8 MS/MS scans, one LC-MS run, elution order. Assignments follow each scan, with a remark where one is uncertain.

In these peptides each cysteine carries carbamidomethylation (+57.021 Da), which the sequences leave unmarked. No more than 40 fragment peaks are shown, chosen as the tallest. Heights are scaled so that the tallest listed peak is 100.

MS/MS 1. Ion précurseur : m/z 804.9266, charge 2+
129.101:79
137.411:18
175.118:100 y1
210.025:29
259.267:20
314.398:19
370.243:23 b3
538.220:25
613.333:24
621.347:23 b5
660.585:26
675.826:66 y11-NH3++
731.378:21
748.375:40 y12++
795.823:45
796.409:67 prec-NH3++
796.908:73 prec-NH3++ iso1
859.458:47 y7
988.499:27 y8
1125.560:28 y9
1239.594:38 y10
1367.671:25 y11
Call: LKQNHEQEVNTLR (0.99)
PTMs: none | Theoretical neutral mass: 1607.8380 Da | Precursor neutral mass: 1607.839 Da

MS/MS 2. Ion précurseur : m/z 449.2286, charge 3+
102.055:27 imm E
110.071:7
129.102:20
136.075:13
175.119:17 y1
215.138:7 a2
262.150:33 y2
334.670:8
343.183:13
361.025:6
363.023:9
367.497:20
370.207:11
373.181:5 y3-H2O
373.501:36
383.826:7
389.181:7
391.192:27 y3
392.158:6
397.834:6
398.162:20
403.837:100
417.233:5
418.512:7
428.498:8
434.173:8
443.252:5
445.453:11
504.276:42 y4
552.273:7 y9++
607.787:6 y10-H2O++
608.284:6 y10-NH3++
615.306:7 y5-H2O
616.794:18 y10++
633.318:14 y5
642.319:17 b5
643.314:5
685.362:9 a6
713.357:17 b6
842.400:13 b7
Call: LERENAELESR (0.99)
PTMs: none | Theoretical neutral mass: 1344.6634 Da | Source protein: Keratin, type I cuticular Ha6 (KRT36, O76013) | Precursor neutral mass: 1344.664 Da

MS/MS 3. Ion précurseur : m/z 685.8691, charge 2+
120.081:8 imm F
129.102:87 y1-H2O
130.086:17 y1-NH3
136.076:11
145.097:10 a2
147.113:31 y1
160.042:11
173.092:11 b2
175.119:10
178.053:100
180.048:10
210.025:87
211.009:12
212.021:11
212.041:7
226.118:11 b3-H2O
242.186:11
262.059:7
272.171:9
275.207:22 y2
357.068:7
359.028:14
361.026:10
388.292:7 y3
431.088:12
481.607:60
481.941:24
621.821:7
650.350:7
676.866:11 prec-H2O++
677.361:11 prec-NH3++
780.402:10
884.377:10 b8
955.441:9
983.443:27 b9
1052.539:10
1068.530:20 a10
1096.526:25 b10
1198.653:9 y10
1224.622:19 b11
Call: TAAENEFVVLKK with a sodium ion in place of a proton (+21.982 Da); the site is not settled (0.40)
Precursor neutral mass: 1369.724 Da

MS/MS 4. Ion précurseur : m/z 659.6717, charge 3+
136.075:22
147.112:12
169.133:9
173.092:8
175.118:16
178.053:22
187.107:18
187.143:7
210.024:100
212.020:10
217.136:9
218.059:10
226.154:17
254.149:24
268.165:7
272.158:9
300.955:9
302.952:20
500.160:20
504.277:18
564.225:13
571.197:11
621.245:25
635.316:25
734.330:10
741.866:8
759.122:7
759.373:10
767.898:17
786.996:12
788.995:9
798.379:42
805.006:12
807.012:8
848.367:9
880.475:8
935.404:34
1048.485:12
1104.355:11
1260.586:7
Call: unassigned
Precursor neutral mass: 1975.993 Da

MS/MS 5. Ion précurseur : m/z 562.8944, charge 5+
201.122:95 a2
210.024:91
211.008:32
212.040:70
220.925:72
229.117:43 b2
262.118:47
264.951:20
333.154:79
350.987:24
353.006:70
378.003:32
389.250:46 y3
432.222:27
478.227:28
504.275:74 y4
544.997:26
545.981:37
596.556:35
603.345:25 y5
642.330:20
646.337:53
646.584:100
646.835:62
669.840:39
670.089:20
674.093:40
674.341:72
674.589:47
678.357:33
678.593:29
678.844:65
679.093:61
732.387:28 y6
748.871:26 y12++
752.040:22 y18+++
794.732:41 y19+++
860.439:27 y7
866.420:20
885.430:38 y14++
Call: VESLKEELICLKQNHEQEVN[Deamidated]TLR (0.45); alternatively VESLKEELLCLKQNHEQEVN[Deamidated]TLR (0.45)
Mass alone cannot separate the I and L versions.
Precursor neutral mass: 2809.436 Da

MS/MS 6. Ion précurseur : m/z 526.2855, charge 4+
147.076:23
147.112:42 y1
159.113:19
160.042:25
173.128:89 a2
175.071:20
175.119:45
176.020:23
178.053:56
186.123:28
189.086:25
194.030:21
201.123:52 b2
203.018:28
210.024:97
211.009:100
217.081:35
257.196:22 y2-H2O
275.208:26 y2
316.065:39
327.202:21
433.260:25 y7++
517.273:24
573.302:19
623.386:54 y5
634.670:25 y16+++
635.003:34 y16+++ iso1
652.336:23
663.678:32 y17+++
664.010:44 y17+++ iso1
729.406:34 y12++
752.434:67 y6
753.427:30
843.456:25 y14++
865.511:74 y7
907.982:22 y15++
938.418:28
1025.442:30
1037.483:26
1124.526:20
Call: LSSELN[Deamidated]HVQEVLEGYKKK (0.90)
PTMs: deamidation on N6 | Theoretical neutral mass: 2101.1055 Da | Precursor neutral mass: 2101.113 Da

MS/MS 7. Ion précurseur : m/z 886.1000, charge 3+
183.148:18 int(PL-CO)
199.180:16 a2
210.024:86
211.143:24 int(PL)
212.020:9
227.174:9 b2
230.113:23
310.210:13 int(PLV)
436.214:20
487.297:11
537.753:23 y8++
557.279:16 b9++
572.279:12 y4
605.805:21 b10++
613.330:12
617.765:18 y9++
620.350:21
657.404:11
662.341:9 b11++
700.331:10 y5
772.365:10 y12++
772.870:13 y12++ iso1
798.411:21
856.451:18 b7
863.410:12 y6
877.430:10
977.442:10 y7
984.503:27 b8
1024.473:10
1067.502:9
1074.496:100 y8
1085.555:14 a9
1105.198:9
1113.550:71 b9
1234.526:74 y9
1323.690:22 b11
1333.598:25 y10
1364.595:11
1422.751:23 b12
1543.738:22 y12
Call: ILERSQQ[Deamidated]QEPLVCPNYQSYFR (0.50); alternatively ILERSQ[Deamidated]QQEPLVCPNYQSYFR (0.40)
The fragments leave the site open.
Precursor neutral mass: 2655.278 Da

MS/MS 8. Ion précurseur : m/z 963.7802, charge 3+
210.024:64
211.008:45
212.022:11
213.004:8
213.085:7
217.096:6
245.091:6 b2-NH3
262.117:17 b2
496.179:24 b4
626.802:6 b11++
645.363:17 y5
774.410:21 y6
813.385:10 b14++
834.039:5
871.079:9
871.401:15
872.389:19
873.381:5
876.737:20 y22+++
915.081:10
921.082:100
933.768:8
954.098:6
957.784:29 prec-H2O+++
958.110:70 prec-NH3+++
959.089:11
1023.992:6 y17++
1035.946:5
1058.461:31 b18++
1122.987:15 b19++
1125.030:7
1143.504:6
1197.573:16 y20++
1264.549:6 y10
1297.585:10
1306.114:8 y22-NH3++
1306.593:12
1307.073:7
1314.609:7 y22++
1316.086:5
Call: FNPDIFSPGVRFPESCQDEVRDQK + a sodium ion in place of a proton (+21.982 Da) (site open) (0.40)
Precursor neutral mass: 2888.319 Da

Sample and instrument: The study covers Homo sapiens and Mus musculus. Enzyme: trypsin. Data were collected on Q Exactive.